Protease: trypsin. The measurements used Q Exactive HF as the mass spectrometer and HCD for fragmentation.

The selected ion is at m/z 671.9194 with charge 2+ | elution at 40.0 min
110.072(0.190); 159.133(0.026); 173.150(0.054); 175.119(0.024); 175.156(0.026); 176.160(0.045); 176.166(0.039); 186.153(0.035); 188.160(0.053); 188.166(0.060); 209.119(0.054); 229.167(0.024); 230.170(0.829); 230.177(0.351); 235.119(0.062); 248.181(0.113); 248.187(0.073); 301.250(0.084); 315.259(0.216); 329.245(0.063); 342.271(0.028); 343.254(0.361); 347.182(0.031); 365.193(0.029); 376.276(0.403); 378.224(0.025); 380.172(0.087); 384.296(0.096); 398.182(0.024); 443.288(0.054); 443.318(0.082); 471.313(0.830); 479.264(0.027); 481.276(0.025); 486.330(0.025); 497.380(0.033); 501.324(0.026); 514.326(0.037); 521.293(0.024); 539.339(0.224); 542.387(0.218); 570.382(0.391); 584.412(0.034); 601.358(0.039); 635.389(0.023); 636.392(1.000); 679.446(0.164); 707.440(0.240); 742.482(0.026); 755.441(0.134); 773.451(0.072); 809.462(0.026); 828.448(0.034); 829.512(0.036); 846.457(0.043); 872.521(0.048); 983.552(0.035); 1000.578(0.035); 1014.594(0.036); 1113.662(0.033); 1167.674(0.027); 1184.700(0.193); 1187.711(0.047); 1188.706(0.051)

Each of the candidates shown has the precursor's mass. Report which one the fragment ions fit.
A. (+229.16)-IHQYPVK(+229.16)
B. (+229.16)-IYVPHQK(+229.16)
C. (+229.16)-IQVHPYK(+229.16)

C, peptide (+229.16)-IQVHPYK(+229.16).

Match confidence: firm
Peak identities: 376.276 y1 +K(+229.16), 539.339 y2 +Y, 636.392 y3 +P, 773.451 y4 +H, 872.521 y5 +V, 1000.578 y6 +Q, 343.254 b1 +(+229.16)-I, 471.313 b2 +Q, 570.382 b3 +V, 707.440 b4 +H, 755.441 y4-H2O, 983.552 y6-NH3, 315.259 a1, 443.318 a2, 542.387 a3, 679.446 a4, 235.119 HP internal, 365.193 QVH internal, 398.182 HPY internal, 110.072 Imm-H, 230.170 cleaved tag